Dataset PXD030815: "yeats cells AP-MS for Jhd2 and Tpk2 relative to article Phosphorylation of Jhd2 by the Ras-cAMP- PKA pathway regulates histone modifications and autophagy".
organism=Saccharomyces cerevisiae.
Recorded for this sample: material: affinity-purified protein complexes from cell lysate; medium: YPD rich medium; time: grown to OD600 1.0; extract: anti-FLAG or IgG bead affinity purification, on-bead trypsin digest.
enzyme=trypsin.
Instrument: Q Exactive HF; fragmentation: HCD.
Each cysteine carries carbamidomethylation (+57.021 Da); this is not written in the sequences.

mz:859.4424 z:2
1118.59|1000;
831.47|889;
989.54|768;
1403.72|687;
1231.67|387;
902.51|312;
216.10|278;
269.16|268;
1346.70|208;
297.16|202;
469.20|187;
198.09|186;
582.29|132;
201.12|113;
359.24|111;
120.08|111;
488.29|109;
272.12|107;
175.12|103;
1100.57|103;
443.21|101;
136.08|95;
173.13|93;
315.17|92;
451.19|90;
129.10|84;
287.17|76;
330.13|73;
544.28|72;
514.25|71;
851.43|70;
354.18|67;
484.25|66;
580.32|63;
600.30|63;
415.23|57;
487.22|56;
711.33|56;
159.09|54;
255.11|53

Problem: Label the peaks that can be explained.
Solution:
mz,ion
175.12,y1
359.24,y3
488.29,y4
831.47,y7
902.51,y8
989.54,y9
1118.59,y10
1231.67,y11
1346.70,y12
1403.72,y13
216.10,b3
315.17,b4
487.22,b6
600.30,b7
1100.57,y10-H2O
198.09,b3-H2O
297.16,b4-H2O
354.18,b5-H2O
469.20,b6-H2O
582.29,b7-H2O
711.33,b8-H2O
287.17,a4
173.13,int. TV-CO
201.12,int. TV
272.12,int. VGD
544.28,int. PFVEA
120.08,imm(F)

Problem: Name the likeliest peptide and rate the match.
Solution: {"GGTVGDIESAPFVEALR": "99%"}